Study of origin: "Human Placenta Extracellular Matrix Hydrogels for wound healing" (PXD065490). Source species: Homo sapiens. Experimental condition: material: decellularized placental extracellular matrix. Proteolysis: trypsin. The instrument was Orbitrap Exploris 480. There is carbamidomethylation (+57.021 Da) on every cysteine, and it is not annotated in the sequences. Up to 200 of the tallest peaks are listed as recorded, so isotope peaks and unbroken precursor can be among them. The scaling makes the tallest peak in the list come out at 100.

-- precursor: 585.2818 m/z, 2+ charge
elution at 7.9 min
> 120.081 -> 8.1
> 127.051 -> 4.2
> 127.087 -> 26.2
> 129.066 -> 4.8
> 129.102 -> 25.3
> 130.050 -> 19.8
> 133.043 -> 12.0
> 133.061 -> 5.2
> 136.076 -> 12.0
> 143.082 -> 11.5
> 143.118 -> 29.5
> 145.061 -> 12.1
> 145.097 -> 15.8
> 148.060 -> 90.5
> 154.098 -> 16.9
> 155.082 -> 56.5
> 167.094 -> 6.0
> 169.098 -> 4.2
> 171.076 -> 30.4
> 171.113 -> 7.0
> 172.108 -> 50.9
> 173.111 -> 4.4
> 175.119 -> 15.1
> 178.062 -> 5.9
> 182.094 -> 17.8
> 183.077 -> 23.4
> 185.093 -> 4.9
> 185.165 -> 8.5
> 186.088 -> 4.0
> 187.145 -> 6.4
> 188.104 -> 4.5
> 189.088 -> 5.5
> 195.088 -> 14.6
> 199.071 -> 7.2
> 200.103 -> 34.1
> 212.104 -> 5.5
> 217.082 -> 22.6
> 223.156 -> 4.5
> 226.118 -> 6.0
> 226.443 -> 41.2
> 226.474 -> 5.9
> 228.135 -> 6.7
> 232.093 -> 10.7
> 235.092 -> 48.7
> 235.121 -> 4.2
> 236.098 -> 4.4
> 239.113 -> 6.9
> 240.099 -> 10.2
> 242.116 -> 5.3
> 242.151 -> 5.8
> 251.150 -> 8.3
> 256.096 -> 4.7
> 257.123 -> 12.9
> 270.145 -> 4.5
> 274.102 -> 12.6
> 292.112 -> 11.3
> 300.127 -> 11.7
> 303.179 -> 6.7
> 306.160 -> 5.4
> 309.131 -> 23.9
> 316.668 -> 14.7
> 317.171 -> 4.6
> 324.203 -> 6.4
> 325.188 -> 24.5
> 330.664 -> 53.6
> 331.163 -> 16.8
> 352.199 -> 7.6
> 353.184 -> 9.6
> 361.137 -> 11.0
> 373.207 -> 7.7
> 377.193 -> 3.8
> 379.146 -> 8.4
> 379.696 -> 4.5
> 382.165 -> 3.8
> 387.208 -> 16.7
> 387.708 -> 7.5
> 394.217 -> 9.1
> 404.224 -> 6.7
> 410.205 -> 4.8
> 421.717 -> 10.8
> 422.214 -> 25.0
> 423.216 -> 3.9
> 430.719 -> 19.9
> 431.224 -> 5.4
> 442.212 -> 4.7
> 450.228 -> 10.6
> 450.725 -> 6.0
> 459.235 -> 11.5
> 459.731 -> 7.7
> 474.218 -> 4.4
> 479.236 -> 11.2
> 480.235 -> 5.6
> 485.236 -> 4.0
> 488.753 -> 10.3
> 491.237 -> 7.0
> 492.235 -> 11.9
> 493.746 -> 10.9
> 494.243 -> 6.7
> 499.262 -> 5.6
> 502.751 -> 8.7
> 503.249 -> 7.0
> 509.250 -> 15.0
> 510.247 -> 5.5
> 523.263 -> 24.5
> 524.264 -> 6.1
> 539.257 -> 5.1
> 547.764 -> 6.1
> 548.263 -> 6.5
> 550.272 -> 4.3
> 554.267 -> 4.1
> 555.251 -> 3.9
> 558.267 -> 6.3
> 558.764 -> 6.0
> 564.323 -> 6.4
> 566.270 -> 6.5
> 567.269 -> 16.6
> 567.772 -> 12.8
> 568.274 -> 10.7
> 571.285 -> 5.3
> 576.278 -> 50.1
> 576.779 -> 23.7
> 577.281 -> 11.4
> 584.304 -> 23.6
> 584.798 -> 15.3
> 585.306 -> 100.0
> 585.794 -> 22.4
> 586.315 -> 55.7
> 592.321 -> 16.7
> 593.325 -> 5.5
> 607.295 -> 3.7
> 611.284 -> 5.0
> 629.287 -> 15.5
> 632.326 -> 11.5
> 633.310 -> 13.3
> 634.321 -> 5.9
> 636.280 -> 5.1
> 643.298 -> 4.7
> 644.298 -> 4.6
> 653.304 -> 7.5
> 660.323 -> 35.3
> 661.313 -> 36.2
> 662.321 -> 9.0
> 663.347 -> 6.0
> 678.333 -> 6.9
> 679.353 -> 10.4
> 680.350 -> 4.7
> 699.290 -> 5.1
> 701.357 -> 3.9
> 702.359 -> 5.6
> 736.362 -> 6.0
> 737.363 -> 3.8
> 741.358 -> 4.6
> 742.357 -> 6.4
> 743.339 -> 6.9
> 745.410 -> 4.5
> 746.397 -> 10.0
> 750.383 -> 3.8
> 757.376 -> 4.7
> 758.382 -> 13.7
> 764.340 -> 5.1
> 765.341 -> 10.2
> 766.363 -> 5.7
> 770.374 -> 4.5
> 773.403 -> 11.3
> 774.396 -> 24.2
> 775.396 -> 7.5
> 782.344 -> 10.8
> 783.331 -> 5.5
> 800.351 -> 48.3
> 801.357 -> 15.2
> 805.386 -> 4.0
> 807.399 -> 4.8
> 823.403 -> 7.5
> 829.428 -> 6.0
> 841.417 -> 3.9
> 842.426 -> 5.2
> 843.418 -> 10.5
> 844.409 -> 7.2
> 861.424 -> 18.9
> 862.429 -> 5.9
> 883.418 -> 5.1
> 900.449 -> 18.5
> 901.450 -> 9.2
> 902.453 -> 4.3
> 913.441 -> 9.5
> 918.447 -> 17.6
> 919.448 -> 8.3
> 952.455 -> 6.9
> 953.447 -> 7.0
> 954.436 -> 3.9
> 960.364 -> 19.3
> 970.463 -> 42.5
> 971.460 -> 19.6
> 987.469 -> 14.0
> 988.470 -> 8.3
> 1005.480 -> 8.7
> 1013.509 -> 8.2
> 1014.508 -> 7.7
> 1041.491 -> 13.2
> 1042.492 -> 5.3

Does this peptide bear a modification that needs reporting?
No, none.

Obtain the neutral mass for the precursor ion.
(m/z − 1.00728) × 2 = 1168.549 Da.

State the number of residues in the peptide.
Length: 12 residues.

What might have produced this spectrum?
QAGLGNHLSGSE (secure, 99%)

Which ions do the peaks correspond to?
148.06 y1
235.09 y2
292.11 y3
379.15 y4
492.24 y5
629.29 y6
743.34 y7
800.35 y8
913.44 y9
970.46 y10
1041.49 y11
200.10 b2
257.12 b3
678.33 b7
130.05 y1-H2O
217.08 y2-H2O
274.10 y3-H2O
361.14 y4-H2O
474.22 y5-H2O
611.28 y6-H2O
782.34 y8-H2O
783.33 y8-NH3
952.46 y10-H2O
953.45 y10-NH3
182.09 b2-H2O
183.08 b2-NH3
239.11 b3-H2O
240.10 b3-NH3
352.20 b4-H2O
353.18 b4-NH3
410.21 b5-NH3
523.26 b6-H2O
660.32 b7-H2O
661.31 b7-NH3
330.66 b7-H2O++
773.40 b8-H2O
774.40 b8-NH3
387.21 b8-H2O++
861.42 b9-NH3
430.72 b9-H2O++
918.45 b10-NH3
459.24 b10-H2O++
459.73 b10-NH3++
1005.48 b11-NH3
502.75 b11-H2O++
172.11 a2
576.28 precursor-H2O++
127.05 int SG-H2O
129.07 int AG
143.12 int GL-CO
145.06 int SG
171.11 int GL
223.16 int HL-CO
228.14 int GLG
232.09 int SGS
242.15 int AGL
251.15 int HL
309.13 int GNH
422.21 int LGNH
173.11 a2 13C
236.10 y2 13C
331.16 b7-H2O++ 13C
387.71 b8-H2O++ 13C
423.22 int LGNH 13C
431.22 b9-H2O++ 13C
503.25 b11-H2O++ 13C
524.26 b6-H2O 13C
576.78 precursor-H2O++ 13C
577.28 precursor-H2O++ 13C2
662.32 b7-NH3 13C
775.40 b8-NH3 13C
801.36 y8 13C
862.43 b9-NH3 13C
919.45 b10-NH3 13C
971.46 y10 13C
1042.49 y11 13C

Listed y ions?
y1, y2, y3, y4, y5, y6, y7, y8, y9, y10 and y11.

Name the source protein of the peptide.
Transforming growth factor-beta-induced protein ig-h3 (TGFBI, Q15582), residues 397 to 408.